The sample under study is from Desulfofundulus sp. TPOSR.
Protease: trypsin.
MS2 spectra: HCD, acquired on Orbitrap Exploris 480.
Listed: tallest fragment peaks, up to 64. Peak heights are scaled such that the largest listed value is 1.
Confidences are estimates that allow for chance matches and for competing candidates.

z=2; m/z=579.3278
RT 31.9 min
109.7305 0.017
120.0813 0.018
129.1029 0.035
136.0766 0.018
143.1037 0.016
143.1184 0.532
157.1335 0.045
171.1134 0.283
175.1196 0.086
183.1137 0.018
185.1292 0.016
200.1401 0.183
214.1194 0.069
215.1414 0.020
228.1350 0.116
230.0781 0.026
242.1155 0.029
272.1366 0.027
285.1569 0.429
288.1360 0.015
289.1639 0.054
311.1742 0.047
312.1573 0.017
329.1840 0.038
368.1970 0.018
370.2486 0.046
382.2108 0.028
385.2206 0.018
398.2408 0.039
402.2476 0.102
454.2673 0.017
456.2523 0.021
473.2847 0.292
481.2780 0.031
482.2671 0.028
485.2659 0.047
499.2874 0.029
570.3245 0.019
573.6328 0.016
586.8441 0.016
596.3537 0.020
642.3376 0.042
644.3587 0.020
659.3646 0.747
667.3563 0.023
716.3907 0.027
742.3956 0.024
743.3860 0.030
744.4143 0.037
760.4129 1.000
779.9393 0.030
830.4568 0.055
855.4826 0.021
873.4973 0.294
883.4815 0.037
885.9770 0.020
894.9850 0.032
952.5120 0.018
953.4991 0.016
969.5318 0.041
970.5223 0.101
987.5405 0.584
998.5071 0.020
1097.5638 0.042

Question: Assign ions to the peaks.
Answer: 143.1184 a(2), 157.1335 internal AL-CO, 171.1134 b(2), 175.1196 y(1), 185.1292 internal AL, 200.1401 internal NL-CO, 214.1194 internal VN, 215.1414 internal LT, 228.1350 internal NL, 272.1366 y(2)-NH3, 285.1569 b(3), 288.1360 internal TW, 289.1639 y(2), 311.1742 internal NLT-H2O, 329.1840 internal NLT, 370.2486 a(4), 385.2206 y(3)-NH3, 398.2408 b(4), 402.2476 y(3), 473.2847 y(4), 481.2780 b(5)-H2O, 482.2671 b(5)-NH3, 485.2659 y(8)-H2O²⁺, 499.2874 b(5), 570.3245 parent-H2O²⁺, 642.3376 y(5)-NH3, 659.3646 y(5), 667.3563 b(6)-H2O, 742.3956 y(6)-H2O, 743.3860 y(6)-NH3, 760.4129 y(6), 855.4826 y(7)-H2O, 873.4973 y(7), 969.5318 y(8)-H2O, 970.5223 y(8)-NH3, 987.5405 y(8)

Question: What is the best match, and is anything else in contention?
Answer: AVNLTWALNR 99%

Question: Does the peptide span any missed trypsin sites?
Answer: No, none.

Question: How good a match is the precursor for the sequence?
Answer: Calculated m/z: 579.3249; error: +5.0 ppm.